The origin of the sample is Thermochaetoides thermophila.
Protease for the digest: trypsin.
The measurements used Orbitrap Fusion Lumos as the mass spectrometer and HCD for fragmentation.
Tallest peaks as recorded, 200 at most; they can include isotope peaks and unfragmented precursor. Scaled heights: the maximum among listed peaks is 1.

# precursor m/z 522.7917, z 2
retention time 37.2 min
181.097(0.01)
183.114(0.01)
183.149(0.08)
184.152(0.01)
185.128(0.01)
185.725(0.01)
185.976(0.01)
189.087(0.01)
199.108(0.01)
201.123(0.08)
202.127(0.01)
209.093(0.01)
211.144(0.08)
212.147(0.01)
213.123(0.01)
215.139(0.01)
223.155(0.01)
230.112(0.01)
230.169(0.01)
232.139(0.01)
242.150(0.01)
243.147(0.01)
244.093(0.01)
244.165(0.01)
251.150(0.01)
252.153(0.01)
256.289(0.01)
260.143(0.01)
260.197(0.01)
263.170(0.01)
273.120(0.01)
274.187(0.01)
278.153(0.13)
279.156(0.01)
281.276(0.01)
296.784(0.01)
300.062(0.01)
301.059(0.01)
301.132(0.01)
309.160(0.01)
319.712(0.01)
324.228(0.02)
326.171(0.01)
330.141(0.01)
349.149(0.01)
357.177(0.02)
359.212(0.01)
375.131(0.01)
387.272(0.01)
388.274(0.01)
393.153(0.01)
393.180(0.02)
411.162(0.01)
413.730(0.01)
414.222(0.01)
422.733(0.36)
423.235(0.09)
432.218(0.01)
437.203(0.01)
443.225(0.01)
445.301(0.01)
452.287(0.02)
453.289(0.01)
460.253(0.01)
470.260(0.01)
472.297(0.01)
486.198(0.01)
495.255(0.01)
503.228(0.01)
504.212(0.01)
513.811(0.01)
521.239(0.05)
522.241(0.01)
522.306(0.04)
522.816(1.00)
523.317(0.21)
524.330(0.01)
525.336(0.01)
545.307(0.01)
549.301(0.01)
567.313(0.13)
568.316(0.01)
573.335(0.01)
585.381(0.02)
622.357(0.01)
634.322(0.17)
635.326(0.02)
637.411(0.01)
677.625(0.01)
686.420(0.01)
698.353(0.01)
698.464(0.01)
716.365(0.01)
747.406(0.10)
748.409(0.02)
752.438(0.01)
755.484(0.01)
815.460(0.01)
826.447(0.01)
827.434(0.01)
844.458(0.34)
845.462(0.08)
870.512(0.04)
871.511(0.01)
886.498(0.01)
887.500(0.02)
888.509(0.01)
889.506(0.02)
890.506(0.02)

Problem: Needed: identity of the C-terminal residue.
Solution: It is lysine (K).

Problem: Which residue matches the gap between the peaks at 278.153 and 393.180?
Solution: Peak-to-peak difference 115.027; matches aspartate (D), residue mass 115.027.

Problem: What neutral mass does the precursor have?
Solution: Computed: 1043.569 Da. Method: (m/z − 1.00728) × 2.

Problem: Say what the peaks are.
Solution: 278.153 y2+ +MK, 393.180 y3+ +D, 634.322 y5+ +IQ, 747.406 y6+ +L, 844.458 y7+ +P, 422.733 y7++, 201.123 b2+ +TV, 260.143 y2-H2O+, 503.228 y4-H2O+, 504.212 y4-NH3+, 826.447 y7-H2O+, 827.434 y7-NH3+, 413.730 y7-H2O++, 414.222 y7-NH3++, 183.114 b2-H2O+, 183.149 internal PL-CO, 211.144 internal PL, 242.150 internal IQ, 244.093 internal QD, 324.228 internal PLI, 357.177 internal IQD, 375.131 internal QDM, 452.287 internal PLIQ, 470.260 internal LIQD, 567.313 internal PLIQD, 698.353 internal PLIQDM, 184.152 internal PL-CO isotope, 202.127 b2+ isotope, 212.147 internal PL isotope, 279.156 y2+ isotope, 423.235 y7++ isotope, 453.289 internal PLIQ isotope, 568.316 internal PLIQD isotope, 635.326 y5+ isotope, 748.409 y6+ isotope, 845.462 y7+ isotope

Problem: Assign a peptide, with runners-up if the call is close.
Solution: TVPLIQDMK 99%

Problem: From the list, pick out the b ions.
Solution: b2.

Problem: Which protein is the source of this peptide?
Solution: NIPSNAP domain-containing protein (CTHT_0010700, G0S0N9, Chaetomium thermophilum), residues 334 to 342.

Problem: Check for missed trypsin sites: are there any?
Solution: No.

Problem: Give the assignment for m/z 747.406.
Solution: The annotation at m/z 747.406 is y6+, which stands for the last 6 residues (LIQDMK), charge 1+.